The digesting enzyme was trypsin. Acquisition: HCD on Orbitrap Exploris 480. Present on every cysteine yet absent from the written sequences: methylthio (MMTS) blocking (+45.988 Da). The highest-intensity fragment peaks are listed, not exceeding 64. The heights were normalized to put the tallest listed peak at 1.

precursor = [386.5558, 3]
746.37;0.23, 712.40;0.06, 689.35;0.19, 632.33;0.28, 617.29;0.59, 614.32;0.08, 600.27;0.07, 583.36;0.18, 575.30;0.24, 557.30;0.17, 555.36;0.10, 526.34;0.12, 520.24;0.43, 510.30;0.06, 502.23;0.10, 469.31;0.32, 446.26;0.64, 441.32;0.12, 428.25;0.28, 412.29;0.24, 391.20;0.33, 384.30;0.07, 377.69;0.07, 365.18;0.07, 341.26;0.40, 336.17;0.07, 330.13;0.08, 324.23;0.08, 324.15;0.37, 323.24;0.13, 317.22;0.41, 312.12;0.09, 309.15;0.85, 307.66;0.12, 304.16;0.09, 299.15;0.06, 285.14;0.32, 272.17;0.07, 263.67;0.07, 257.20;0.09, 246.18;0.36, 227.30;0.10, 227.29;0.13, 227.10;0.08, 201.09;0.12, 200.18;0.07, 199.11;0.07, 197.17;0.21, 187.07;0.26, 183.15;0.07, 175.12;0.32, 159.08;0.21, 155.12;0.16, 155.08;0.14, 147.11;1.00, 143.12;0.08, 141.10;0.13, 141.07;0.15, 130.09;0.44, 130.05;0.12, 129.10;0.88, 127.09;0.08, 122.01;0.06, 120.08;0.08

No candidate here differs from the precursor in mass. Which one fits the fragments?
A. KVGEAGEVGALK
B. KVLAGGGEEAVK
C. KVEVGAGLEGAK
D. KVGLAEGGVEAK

Candidate B: KVLAGGGEEAVK. b and y ion matches: 2 for A, 15 for B, 1 for C and 5 for D.

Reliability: secure, 99%
Assignments:
mz,ion
129.10,y1-18
130.09,y1-17
147.11,y1
159.08,int(GE-28)
187.07,int(GE)
200.18,a2
201.09,int(EA)
246.18,y2
263.67,b6^2
307.66,y6-18^2
312.12,int(EEA-18)
317.22,y3
323.24,b3-18
324.23,b3-17
330.13,int(EEA)
336.17,y7-18^2
341.26,b3
384.30,a4
412.29,b4
428.25,y4-18
441.32,a5
446.26,y4
469.31,b5
526.34,b6
555.36,a7
557.30,y5-18
575.30,y5
583.36,b7
614.32,y6-18
632.33,y6
689.35,y7
712.40,b8
746.37,y8